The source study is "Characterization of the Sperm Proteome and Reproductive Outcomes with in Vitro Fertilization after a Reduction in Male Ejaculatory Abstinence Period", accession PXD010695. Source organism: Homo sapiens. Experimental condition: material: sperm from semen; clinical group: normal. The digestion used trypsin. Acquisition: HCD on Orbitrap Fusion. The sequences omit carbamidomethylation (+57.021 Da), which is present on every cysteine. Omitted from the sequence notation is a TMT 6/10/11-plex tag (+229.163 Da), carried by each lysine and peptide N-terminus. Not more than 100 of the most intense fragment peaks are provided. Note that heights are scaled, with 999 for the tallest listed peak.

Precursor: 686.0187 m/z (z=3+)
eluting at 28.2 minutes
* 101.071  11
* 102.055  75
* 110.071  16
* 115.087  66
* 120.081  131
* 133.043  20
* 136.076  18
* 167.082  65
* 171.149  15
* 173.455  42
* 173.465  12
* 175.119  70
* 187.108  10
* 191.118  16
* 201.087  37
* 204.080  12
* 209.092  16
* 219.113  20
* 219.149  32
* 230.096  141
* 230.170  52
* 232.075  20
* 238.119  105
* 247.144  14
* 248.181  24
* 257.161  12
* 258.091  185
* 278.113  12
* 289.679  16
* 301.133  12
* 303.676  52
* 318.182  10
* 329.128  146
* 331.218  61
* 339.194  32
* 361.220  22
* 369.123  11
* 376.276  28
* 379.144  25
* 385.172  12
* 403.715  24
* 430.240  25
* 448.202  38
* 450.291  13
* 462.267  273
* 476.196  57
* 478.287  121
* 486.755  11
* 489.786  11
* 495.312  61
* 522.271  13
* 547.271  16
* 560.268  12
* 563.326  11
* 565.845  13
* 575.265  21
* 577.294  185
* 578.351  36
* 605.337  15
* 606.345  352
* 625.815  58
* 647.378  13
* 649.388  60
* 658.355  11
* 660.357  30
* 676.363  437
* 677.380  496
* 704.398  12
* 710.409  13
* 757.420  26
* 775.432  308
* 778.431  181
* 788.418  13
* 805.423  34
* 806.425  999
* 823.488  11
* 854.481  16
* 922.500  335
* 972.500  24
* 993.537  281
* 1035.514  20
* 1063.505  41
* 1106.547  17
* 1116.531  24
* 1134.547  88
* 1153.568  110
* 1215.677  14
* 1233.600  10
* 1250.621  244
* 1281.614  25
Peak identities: 175.12 y1 +R; 361.22 y3 +SV; 462.27 y4 +T; 577.29 y5 +D; 676.36 y6 +V; 775.43 y7 +V; 922.50 y8 +F; 993.54 y9 +A; 1153.57 y10 +C; 1250.62 y11 +P; 625.82 y11++; 331.22 b1 +T; 478.29 b2 +F; 606.35 b3 +Q; 677.38 b4 +A; 806.43 b5 +E; 1063.51 b7 +PC; 1134.55 b8 +A; 1281.61 b9 +F; 257.16 y2-NH3; 560.27 y5-NH3; 658.36 y6-H2O; 757.42 y7-H2O; 1233.60 y11-NH3; 660.36 b4-NH3; 788.42 b5-H2O; 1116.53 b8-H2O; 450.29 a2; 578.35 a3; 649.39 a4; 778.43 a5; 1035.51 a7; 1106.55 a8; 187.11 int(SV); 191.12 int(AF-CO); 201.09 int(AE); 204.08 int(CA-CO); 219.11 int(AF); 219.15 int(FV-CO); 230.10 int(PC-CO); 232.08 int(CA); 247.14 int(FV); 258.09 int(PC); 318.18 int(AFV); 329.13 int(PCA); 379.14 int(CAF); 476.20 int(PCAF); 575.27 int(PCAFV); 101.07 Imm-Q; 102.06 Imm-E; 120.08 Imm-F; 133.04 Imm-C(cam); 230.17 whole tag
Ranking: {"TFQAEPCAFVVDTSVR": "very high, 99%"}
Explained intensity: 87% | Backbone bonds with an ion: 14 of 15 | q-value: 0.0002 | Protein match: Fibrous sheath-interacting protein 2 (FSIP2, Q5CZC0) | Protein's organism: Homo sapiens | Precursor neutral mass: 2055.034 Da | Order not shown by the fragments: S14-V15